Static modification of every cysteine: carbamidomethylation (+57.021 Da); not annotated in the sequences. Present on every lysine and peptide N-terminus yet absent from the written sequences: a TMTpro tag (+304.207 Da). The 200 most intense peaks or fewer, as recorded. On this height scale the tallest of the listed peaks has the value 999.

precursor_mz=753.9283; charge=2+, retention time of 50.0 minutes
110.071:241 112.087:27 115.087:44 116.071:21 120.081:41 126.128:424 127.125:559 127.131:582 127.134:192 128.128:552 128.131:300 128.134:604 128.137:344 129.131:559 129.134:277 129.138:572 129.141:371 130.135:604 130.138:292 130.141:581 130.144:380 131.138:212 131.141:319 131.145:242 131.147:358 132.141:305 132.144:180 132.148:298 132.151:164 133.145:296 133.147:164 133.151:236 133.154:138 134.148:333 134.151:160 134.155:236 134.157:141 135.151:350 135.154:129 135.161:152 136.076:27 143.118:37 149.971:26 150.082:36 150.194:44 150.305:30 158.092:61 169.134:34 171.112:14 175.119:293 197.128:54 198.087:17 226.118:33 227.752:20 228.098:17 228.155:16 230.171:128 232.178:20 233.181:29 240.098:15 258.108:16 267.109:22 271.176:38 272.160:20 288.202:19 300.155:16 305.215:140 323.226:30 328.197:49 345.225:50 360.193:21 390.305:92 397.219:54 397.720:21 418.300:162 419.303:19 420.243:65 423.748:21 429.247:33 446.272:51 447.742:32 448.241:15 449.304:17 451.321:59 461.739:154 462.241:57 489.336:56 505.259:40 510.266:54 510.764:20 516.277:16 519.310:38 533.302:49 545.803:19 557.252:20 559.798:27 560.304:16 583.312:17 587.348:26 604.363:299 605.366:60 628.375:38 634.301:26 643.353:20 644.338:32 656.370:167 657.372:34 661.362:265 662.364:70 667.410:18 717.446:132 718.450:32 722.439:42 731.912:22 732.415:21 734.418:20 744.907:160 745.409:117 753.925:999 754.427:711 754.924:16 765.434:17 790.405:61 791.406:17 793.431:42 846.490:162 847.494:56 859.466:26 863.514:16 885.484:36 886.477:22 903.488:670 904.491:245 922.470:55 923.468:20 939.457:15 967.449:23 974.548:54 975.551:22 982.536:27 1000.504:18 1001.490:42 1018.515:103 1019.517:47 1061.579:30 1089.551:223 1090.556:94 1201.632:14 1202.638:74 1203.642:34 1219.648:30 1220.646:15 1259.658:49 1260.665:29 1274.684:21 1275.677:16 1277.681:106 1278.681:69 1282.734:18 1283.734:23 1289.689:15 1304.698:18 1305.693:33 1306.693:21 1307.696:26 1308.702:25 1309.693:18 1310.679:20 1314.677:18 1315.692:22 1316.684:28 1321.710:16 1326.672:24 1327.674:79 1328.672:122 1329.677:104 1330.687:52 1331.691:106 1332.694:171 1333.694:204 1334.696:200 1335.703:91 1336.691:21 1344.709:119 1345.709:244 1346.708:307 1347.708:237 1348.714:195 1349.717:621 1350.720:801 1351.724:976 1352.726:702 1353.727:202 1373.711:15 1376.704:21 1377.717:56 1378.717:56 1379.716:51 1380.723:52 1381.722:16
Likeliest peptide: LADIEQSTGIR
Match confidence: 99%
PTMs: only the fixed ones
Error: +3.1 ppm
Share of listed intensity explained: 65%
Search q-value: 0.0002
From protein: Methionine synthase (MTR, Q99707)
Location: 1192-1202
Order taken from the database: none
Peaks accounted for:
| m/z | ion |
|---|---|
| 753.93 | parent++ |
| 754.43 | parent++ isotope |
| 903.49 | y8 |
| 128.13 | reporter ion |
| 130.14 | reporter ion |
| 127.13 | reporter ion |
| 130.14 | reporter ion |
| 129.14 | reporter ion |
| 127.13 | reporter ion |
| 129.13 | reporter ion |
| 128.13 | reporter ion |
| 126.13 | reporter ion |
| 130.14 | reporter ion |
| 129.14 | reporter ion |
| 131.15 | reporter ion |
| 135.15 | reporter ion |
| 128.14 | reporter ion |
| 134.15 | reporter ion |
| 131.14 | reporter ion |
| 132.14 | reporter ion |
| 128.13 | reporter ion |
| 604.36 | b3 |
| 132.15 | reporter ion |
| 133.15 | reporter ion |
| 175.12 | y1 |
| 130.14 | reporter ion |
| 129.13 | reporter ion |
| 661.36 | y6 |
| 904.49 | y8 isotope |
| 131.15 | reporter ion |
| 133.15 | reporter ion |
| 134.16 | reporter ion |
| 1089.55 | y10 |
| 131.14 | reporter ion |
| 127.13 | reporter ion |
| 132.14 | reporter ion |
| 132.15 | reporter ion |
| 133.15 | reporter ion |
| 418.30 | b1 |
| 846.49 | b5 |
| 134.15 | reporter ion |
| 135.16 | reporter ion |
| 134.16 | reporter ion |
| 305.22 | tag ion |
| 133.15 | reporter ion |
| 717.45 | b4 |
| 135.15 | reporter ion |
| 1018.52 | y9 |
| 1090.56 | y10 isotope |
| 390.31 | a1 |
| 662.36 | y6 isotope |
| 790.41 | y7 |
| 158.09 | y1-NH3 |
| 605.37 | b3 isotope |
| 847.49 | b5 isotope |
| 489.34 | b2 |
| 974.55 | b6 |
| 446.27 | y4 |
| 345.23 | y3 |
| 533.30 | y5 |
| 328.20 | y3-NH3 |
| 1019.52 | y9 isotope |
| 1001.49 | y9-NH3 |
| 271.18 | y2-NH3 |
| 885.48 | y8-H2O |
| 429.25 | y4-NH3 |
| 718.45 | b4 isotope |
| 644.34 | y6-NH3 |
| 1219.65 | b9 |
| 1061.58 | b7 |
| 112.09 | immonium R-NH3 |
| 975.55 | b6 isotope |
| 643.35 | y6-H2O |
| 272.16 | int TGI |
| 288.20 | y2 |
| 419.30 | b1 isotope |
| 1000.50 | y9-H2O |
| 791.41 | y7 isotope |
| 516.28 | y5-NH3 |
| 754.92 | parent++ 2nd isotope |
| 300.16 | int ADI |
| 1220.65 | b9 isotope |
| 1201.63 | b9-H2O |

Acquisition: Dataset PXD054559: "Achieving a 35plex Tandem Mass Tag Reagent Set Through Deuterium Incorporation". The sample derives from Homo sapiens. Sample details: material: cells. Proteolysis was carried out with trypsin. MS2 fragmentation method: HCD.